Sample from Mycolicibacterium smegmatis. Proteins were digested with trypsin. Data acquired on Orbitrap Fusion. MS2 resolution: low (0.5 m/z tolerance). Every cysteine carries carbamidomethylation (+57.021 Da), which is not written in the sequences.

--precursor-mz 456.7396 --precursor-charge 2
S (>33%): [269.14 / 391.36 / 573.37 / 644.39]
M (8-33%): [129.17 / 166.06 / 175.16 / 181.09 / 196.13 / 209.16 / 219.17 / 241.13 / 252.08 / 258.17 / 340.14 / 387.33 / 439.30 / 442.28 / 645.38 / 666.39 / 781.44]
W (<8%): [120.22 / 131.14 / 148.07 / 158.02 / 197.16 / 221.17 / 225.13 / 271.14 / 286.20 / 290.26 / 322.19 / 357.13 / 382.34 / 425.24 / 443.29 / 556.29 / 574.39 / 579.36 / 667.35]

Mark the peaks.
y1 (175.16); a2 (241.13); b2-NH3 (252.08); b2 (269.14); y2-NH3 (271.14); b3-H2O (322.19); b3 (340.14); y3 (387.33); y7++ (391.36); y5-NH3 (556.29); y5 (573.37); y5 13C (574.39); y6 (644.39); y6 13C (645.38); y7 (781.44)

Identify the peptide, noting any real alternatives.
1. MHAGEVLR (99%)